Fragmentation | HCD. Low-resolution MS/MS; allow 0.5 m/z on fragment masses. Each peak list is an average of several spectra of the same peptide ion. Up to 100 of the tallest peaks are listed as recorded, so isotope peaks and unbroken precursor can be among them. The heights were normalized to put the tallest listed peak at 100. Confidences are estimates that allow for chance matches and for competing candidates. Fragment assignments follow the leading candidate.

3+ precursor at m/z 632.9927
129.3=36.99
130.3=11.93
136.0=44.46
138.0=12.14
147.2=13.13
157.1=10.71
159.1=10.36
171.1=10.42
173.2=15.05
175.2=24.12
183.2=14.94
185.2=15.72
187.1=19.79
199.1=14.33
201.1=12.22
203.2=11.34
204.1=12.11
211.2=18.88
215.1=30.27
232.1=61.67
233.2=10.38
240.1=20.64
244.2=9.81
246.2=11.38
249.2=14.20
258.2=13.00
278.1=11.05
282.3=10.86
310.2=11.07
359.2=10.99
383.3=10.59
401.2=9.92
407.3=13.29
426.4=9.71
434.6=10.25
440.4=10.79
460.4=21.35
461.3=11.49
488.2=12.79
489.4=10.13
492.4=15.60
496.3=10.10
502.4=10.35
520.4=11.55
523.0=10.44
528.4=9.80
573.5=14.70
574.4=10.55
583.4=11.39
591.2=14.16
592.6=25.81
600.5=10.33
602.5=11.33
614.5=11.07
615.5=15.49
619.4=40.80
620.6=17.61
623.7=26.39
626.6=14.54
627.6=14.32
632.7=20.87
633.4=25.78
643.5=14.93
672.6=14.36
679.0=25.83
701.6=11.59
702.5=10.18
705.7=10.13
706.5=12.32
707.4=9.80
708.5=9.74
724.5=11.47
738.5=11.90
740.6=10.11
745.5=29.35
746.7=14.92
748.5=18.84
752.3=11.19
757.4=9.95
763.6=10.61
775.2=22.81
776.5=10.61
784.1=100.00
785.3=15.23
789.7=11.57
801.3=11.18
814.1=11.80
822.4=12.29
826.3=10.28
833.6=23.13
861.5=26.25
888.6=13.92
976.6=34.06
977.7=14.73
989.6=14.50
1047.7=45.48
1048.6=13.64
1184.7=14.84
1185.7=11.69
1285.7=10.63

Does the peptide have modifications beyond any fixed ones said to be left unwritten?
Yes. What should be reported: carbamidomethylation on C2.

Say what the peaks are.
y14(2+): 784.1
b2: 232.1
y9: 1047.7
immonium Y: 136.0
y5: 619.4
y8: 976.6
y7: 861.5
y12(2+): 679.0
y1: 175.2
y15(2+): 833.6
y6: 748.5
y5 isotope: 620.6
y11(2+): 643.5
y10: 1184.7
y8 isotope: 977.7
y9 isotope: 1048.6
a2: 204.1
y10 isotope: 1185.7
y2: 246.2
y3: 359.2
y11: 1285.7

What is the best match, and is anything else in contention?
1. AC(+57.02)VPLATHADIEPYIAR | 99%